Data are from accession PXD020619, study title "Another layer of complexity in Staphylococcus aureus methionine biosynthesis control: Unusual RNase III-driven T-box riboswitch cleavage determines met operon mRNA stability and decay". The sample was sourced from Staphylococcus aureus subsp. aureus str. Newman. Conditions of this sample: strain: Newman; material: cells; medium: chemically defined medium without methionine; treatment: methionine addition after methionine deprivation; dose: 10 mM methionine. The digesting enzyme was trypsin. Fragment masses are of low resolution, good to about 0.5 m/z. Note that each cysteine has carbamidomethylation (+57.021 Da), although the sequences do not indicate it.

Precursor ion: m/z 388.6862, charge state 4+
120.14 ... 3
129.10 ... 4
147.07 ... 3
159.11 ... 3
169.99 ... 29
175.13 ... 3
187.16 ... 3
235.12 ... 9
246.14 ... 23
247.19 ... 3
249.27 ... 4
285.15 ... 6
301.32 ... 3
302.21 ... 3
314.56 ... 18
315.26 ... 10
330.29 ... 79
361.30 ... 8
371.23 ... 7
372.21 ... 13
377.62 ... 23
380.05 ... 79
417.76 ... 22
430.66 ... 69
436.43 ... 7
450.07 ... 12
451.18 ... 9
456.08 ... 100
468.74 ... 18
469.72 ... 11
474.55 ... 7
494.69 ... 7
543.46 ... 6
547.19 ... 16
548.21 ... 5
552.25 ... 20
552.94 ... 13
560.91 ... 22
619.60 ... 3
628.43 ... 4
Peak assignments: 147.07 [y1+]; 246.14 [y2+]; 361.30 [y3+]; 377.62 [y6++]; 494.69 [y8++]; 330.29 [y8+++]; 552.25 [y9++]; 417.76 [y10+++]; 456.08 [y11+++]; 302.21 [b2+]; 129.10 [y1-H2O+]; 120.14 [immonium F]
Peptide candidates:
1. WDFDSFKQHDVK, 0.99
Modified residues: none
Molecular formula: C72H98N18O21
Monoisotopic mass: 1550.7154 Da
Precursor error: +0.2 ppm
Intensity explained: 43%
Backbone bonds with an ion: 8 of 11
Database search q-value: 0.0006
Organism: Staphylococcus aureus
Neutral mass: 1550.716 Da